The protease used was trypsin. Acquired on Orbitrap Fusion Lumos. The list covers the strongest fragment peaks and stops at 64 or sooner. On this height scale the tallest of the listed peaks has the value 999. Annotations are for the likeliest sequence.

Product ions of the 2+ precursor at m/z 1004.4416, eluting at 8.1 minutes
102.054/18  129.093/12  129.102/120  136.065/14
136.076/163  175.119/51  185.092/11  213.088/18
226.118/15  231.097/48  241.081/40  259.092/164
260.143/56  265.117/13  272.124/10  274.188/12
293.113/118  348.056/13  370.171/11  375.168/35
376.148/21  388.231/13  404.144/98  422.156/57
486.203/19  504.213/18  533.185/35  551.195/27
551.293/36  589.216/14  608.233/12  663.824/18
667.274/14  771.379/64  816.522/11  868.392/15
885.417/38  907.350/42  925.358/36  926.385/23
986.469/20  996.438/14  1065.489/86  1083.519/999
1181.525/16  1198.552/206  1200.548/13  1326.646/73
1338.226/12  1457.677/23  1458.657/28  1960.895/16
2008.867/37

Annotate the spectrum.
{"y1 +R": 175.119, "y2 +V": 274.188, "y3 +N": 388.231, "y4 +Y": 551.293, "y6 +GY": 771.379, "y7 +N": 885.417, "y8 +T": 986.469, "y9 +P": 1083.519, "y10 +D": 1198.552, "y11 +K": 1326.646, "y11^2+": 663.824, "y12 +M": 1457.677, "b2 +EE": 259.092, "b3 +Y": 422.156, "b4 +E": 551.195, "b7 +MKD": 925.358, "y7-17": 868.392, "y10-17": 1181.525, "b2-18": 241.081, "b3-18": 404.144, "b4-18": 533.185, "b7-18": 907.350, "a1": 102.054, "a2": 231.097, "int(DP-28)": 185.092, "int(DP)": 213.088, "int(MK)": 260.143, "int(EY-28)": 265.117, "int(EY)": 293.113, "int(PTNG)": 370.171, "int(MKD)": 375.168, "int(EMKD)": 504.213, "immonium Y": 136.076}

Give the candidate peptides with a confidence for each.
* EEYEMKDPTNGYYNVR (prob. 99%)

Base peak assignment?
m/z 1083.519 is identified as y9, representing the last 9 residues (PTNGYYNVR), charge 1+.

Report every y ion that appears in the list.
y1, y2, y3, y4, y6, y7, y8, y9, y10, y11 and y12.

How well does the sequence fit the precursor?
+0.3 ppm, based on a calculated m/z of 1004.4413.

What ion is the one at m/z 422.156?
At m/z 422.156: b3, corresponding to the first 3 residues (EEY), charge 1+.